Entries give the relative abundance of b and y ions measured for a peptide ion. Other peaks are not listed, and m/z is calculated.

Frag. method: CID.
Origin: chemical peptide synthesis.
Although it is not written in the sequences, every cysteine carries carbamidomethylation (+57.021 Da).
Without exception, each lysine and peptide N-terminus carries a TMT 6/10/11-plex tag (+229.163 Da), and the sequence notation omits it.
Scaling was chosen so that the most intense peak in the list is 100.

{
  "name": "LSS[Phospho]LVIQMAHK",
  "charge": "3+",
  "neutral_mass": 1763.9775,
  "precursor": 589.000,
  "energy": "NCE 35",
  "MZ": [257.171, 292.690, 343.254, 358.210, 376.276, 422.239, 430.286, 478.781, 513.335, 528.315, 584.372, 597.285, 668.357, 695.362, 710.369, 711.872, 715.412, 809.437, 843.471, 922.521, 956.555, 1050.580, 1181.620, 1252.657],
  "abundance": [30.00, 15.00, 6.00, 18.01, 73.00, 9.00, 4.00, 29.00, 100.00, 6.00, 6.00, 2.00, 2.00, 17.00, 8.00, 37.01, 34.01, 64.01, 10.00, 20.00, 3.00, 11.00, 2.00, 7.00],
  "assignment": ["y2^2+", "y3^2+", "b1", "y4^2+", "y1", "y5^2+", "b2", "y6^2+", "y2", "y7^2+", "y3", "b3", "y9^2+", "b10^2+", "b4", "y10^2+", "y4", "b5", "y5", "b6", "y6", "b7", "b8", "b9"]
}

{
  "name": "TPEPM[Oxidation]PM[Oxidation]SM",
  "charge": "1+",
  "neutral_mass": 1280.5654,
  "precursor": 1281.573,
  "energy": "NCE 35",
  "MZ": [481.179, 557.313, 654.366, 725.267, 801.401, 951.362, 1045.490, 1132.522],
  "abundance": [25.00, 54.54, 3.41, 59.08, 31.81, 100.00, 7.95, 10.23],
  "assignment": ["y4", "b3", "b4", "y6", "b5", "y8", "b7", "b8"]
}

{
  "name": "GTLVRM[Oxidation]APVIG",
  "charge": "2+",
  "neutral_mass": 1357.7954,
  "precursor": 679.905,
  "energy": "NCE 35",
  "MZ": [378.750, 385.245, 388.239, 452.268, 456.282, 486.289, 487.786, 501.323, 536.313, 536.813, 585.847, 600.392, 642.389, 756.493, 759.418, 858.487, 903.528, 971.571, 974.565, 1071.618, 1170.687],
  "abundance": [4.00, 8.00, 3.00, 5.00, 6.00, 2.00, 13.00, 8.00, 7.00, 1.00, 62.01, 8.00, 100.00, 5.00, 3.00, 6.00, 2.00, 4.00, 9.00, 1.00, 5.00],
  "assignment": ["b5^2+", "y4", "b2", "b6^2+", "y5", "y9^2+", "b7^2+", "b3", "b8^2+", "y10^2+", "b9^2+", "b4", "b10^2+", "b5", "y7", "y8", "b6", "y9", "b7", "b8", "b9"]
}

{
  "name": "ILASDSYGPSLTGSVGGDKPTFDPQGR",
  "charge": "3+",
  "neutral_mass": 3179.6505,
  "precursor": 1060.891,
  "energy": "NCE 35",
  "MZ": [456.338, 527.375, 614.407, 816.466, 820.395, 917.448, 979.530, 981.018, 1036.551, 1073.061, 1101.571, 1132.612, 1133.604, 1183.103, 1274.705, 1284.132, 1333.720, 1363.167, 1419.709, 1434.768, 1503.775, 1677.890, 1689.876, 1746.897, 1906.960],
  "abundance": [2.00, 2.00, 1.00, 3.00, 3.00, 4.00, 4.00, 2.00, 3.00, 1.00, 2.00, 4.00, 5.00, 1.00, 3.00, 1.00, 1.00, 100.00, 5.00, 1.00, 4.00, 1.00, 2.00, 3.00, 10.00],
  "assignment": ["b2", "b3", "b4", "b6", "y7", "y8", "b7", "y17^2+", "b8", "y19^2+", "y20^2+", "b19^2+", "b9", "y21^2+", "y9", "y23^2+", "b11", "y25^2+", "y26^2+", "b12", "y12", "b15", "y14", "y15", "b18"]
}

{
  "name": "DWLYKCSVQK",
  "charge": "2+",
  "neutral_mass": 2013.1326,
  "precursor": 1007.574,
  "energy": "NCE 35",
  "MZ": [345.197, 376.276, 504.334, 531.276, 603.403, 604.365, 644.361, 685.897, 690.435, 706.376, 742.439, 755.910, 807.424, 819.939, 835.479, 850.465, 1164.682, 1207.723, 1324.712, 1370.787, 1411.744, 1483.871, 1510.813, 1638.871, 1669.950],
  "abundance": [5.00, 5.00, 8.00, 5.00, 3.00, 2.00, 7.00, 8.00, 6.00, 2.00, 5.00, 2.00, 5.00, 4.00, 100.00, 13.00, 9.00, 10.00, 2.00, 10.00, 2.00, 5.00, 4.00, 5.00, 5.00],
  "assignment": ["b1", "y1", "y2", "b2", "y3", "y6^2+", "b3", "y7^2+", "y4", "b7^2+", "y8^2+", "b8^2+", "b4", "b9^2+", "y9^2+", "y5", "b5", "y6", "b6", "y7", "b7", "y8", "b8", "b9", "y9"]
}

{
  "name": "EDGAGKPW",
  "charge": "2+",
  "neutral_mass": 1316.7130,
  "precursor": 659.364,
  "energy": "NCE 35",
  "MZ": [302.150, 358.718, 359.213, 474.240, 508.792, 531.261, 557.319, 602.298, 716.429, 787.466, 844.488, 959.515, 1016.578],
  "abundance": [7.00, 1.00, 11.00, 60.99, 100.00, 4.00, 5.00, 9.00, 8.00, 6.00, 52.00, 9.00, 10.00],
  "assignment": ["y2", "y4^2+", "b1", "b2", "b6^2+", "b3", "b7^2+", "b4", "y4", "y5", "y6", "y7", "b6"]
}

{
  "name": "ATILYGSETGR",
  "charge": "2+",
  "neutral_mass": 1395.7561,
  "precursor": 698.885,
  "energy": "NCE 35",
  "MZ": [232.140, 301.207, 333.188, 402.255, 462.231, 498.261, 515.339, 549.263, 606.284, 628.423, 769.348, 791.486, 848.508, 882.432, 935.540, 995.516, 1064.583, 1096.563, 1165.630, 1222.652],
  "abundance": [2.67, 42.68, 58.64, 53.32, 4.00, 1.33, 62.65, 13.33, 49.34, 100.00, 75.98, 60.01, 28.00, 72.02, 17.33, 42.68, 68.02, 68.02, 12.00, 18.66],
  "assignment": ["y2", "b1", "y3", "b2", "y4", "y9^2+", "b3", "y5", "y6", "b4", "y7", "b5", "b6", "y8", "b7", "y9", "b8", "y10", "b9", "b10"]
}

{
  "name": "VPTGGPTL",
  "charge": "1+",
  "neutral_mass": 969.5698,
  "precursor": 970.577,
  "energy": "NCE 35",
  "MZ": [329.239, 330.202, 387.224, 426.291, 444.245, 527.339, 545.293, 584.361, 641.382, 642.346, 839.482],
  "abundance": [13.00, 5.00, 1.00, 5.00, 3.00, 8.00, 3.00, 7.00, 16.00, 100.00, 12.00],
  "assignment": ["b1", "y3", "y4", "b2", "y5", "b3", "y6", "b4", "b5", "y7", "b7"]
}

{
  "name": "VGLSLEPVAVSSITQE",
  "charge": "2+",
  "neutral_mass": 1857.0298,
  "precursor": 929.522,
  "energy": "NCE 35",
  "MZ": [276.119, 329.239, 377.167, 386.260, 490.251, 499.344, 577.283, 586.376, 664.315, 699.460, 763.383, 828.503, 834.420, 1024.624, 1030.542, 1095.661, 1159.584, 1194.729, 1272.668, 1281.762, 1359.700, 1368.794, 1481.878, 1529.806, 1582.925],
  "abundance": [2.70, 6.76, 22.97, 2.70, 4.05, 17.57, 5.40, 10.81, 47.29, 33.79, 27.03, 100.00, 24.33, 24.33, 58.11, 18.92, 24.33, 79.74, 12.16, 10.81, 10.81, 6.76, 47.29, 6.76, 12.16],
  "assignment": ["y2", "b1", "y3", "b2", "y4", "b3", "y5", "b4", "y6", "b5", "y7", "b6", "y8", "b8", "y10", "b9", "y11", "b10", "y12", "b11", "y13", "b12", "b13", "y15", "b14"]
}

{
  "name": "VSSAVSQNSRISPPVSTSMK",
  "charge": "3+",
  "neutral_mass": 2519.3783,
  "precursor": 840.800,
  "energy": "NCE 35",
  "MZ": [329.239, 376.276, 416.271, 489.778, 503.303, 507.316, 538.305, 574.340, 581.821, 594.348, 623.341, 638.363, 673.408, 679.883, 695.396, 716.413, 723.399, 759.929, 760.440, 771.925, 782.428, 816.951, 820.452, 869.986, 881.496, 888.499, 913.502, 924.496, 964.026, 974.030, 978.549, 1002.542, 1007.542, 1009.549, 1053.065, 1073.062, 1075.602, 1089.574, 1096.581, 1162.634, 1245.675, 1275.718, 1358.759, 1431.819, 1445.791],
  "abundance": [10.64, 18.09, 5.32, 2.13, 8.51, 6.38, 21.28, 18.09, 2.13, 11.70, 28.74, 3.19, 25.54, 6.38, 10.64, 4.25, 32.98, 7.45, 15.95, 4.25, 23.40, 7.45, 100.00, 17.02, 12.77, 7.45, 9.58, 25.54, 3.19, 15.95, 14.89, 7.45, 11.70, 15.95, 15.95, 7.45, 42.55, 5.32, 80.86, 15.95, 2.13, 6.38, 2.13, 1.06, 10.64],
  "assignment": ["b1", "y1", "b2", "y7^2+", "b3", "y2", "y8^2+", "b4", "y9^2+", "y3", "b10^2+", "y10^2+", "b5", "b11^2+", "y4", "y11^2+", "b12^2+", "y12^2+", "b6", "b13^2+", "y5", "y13^2+", "b14^2+", "b15^2+", "y6", "b7", "b16^2+", "y15^2+", "b17^2+", "y16^2+", "y7", "b8", "b18^2+", "y17^2+", "y18^2+", "b19^2+", "y8", "b9", "y19^2+", "y9", "b10", "y10", "b11", "y11", "b12"]
}

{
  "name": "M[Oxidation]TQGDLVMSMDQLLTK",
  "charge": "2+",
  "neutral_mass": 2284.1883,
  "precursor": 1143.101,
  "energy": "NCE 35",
  "MZ": [376.276, 377.206, 477.323, 478.253, 590.407, 606.312, 663.333, 703.492, 754.425, 778.360, 831.550, 891.444, 946.577, 955.002, 990.513, 1077.618, 1121.553, 1164.650, 1208.585, 1295.690, 1339.626, 1394.758, 1454.653, 1507.843, 1582.711, 1622.870, 1679.891, 1695.795, 1807.949, 1808.879, 1908.997, 1909.927],
  "abundance": [25.29, 6.90, 37.94, 6.90, 32.18, 6.90, 2.30, 17.24, 2.30, 42.53, 96.53, 17.24, 25.29, 4.60, 32.18, 20.69, 17.24, 50.59, 5.75, 80.47, 3.45, 31.03, 40.23, 100.00, 6.90, 5.75, 20.69, 10.35, 6.90, 12.65, 11.49, 13.79],
  "assignment": ["y1", "b1", "y2", "b2", "y3", "b3", "b4", "y4", "y11^2+", "b5", "y5", "b6", "y6", "y15^2+", "b7", "y7", "b8", "y8", "b9", "y9", "b10", "y10", "b11", "y11", "b12", "y12", "y13", "b13", "y14", "b14", "y15", "b15"]
}

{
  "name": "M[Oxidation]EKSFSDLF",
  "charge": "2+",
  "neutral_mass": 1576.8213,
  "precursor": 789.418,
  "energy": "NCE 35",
  "MZ": [475.773, 506.248, 549.307, 592.823, 601.319, 650.336, 706.878, 715.330, 1072.588, 1201.630],
  "abundance": [1.10, 2.20, 3.30, 4.39, 2.20, 100.00, 27.47, 4.39, 4.39, 2.20],
  "assignment": ["b4^2+", "b2", "b5^2+", "b6^2+", "y8^2+", "b7^2+", "b8^2+", "y6", "y7", "y8"]
}

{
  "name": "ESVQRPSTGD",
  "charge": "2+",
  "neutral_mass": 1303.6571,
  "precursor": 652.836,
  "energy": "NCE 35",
  "MZ": [292.114, 359.213, 379.146, 415.240, 430.217, 446.245, 463.766, 473.733, 476.199, 507.283, 545.313, 557.806, 586.317, 632.300, 673.372, 760.358, 829.473, 859.427, 926.526, 946.459, 1013.558, 1114.605],
  "abundance": [12.36, 51.71, 5.62, 88.77, 1.12, 35.96, 5.62, 6.74, 80.91, 19.10, 66.31, 22.47, 100.00, 65.19, 50.59, 20.23, 43.82, 22.47, 3.37, 92.14, 2.25, 1.12],
  "assignment": ["y3", "b1", "y4", "b5^2+", "y8^2+", "b2", "b6^2+", "y9^2+", "y5", "b7^2+", "b3", "b8^2+", "b9^2+", "y6", "b4", "y7", "b5", "y8", "b6", "y9", "b7", "b8"]
}